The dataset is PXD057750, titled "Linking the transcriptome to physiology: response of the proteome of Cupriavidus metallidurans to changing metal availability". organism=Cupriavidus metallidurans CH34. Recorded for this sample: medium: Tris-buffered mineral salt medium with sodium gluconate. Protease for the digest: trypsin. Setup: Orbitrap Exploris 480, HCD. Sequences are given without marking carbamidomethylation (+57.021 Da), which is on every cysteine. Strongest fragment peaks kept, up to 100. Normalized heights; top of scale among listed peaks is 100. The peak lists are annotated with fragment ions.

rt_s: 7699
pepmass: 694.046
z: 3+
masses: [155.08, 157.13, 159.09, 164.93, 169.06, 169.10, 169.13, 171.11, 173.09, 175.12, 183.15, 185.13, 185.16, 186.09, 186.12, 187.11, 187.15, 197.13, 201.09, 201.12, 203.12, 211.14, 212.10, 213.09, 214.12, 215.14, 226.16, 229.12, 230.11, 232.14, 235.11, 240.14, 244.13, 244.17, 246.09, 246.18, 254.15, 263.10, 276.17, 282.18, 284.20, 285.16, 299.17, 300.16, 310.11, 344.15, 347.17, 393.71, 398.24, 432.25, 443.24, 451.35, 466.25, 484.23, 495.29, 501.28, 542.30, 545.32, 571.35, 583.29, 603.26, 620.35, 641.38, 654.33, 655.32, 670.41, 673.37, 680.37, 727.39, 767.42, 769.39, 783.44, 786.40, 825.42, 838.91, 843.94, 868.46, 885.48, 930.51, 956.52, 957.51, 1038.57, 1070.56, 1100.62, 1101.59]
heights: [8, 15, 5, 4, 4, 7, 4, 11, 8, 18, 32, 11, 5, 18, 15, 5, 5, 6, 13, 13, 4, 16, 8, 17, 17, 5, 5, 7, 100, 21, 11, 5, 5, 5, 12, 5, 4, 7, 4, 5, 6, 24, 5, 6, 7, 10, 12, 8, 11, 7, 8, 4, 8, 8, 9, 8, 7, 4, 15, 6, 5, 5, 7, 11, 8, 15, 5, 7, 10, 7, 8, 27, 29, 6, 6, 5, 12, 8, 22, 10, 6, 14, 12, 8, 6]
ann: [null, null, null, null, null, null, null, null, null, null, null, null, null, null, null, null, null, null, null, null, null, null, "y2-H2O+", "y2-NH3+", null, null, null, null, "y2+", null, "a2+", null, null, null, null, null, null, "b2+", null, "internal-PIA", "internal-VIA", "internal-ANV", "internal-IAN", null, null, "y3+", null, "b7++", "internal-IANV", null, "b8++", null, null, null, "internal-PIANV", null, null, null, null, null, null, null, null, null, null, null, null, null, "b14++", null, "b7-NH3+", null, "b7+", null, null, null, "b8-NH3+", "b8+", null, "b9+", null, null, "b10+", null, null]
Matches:
- DFKPIANVANVANVIAVNPN: 90%
Chemical formula: C93H150N26O28
Calculated mass: 2079.1113 Da
Share of listed intensity explained: 35%
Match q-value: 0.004
From protein: Extra-cytoplasmic Solute Receptor protein (bug, Q1LR19)
Position in protein: 116-135
Taxon: Cupriavidus metallidurans
Residues whose order the peaks leave open: D1-F2, K3-N7, V11-V14, I15-V17, P19-N20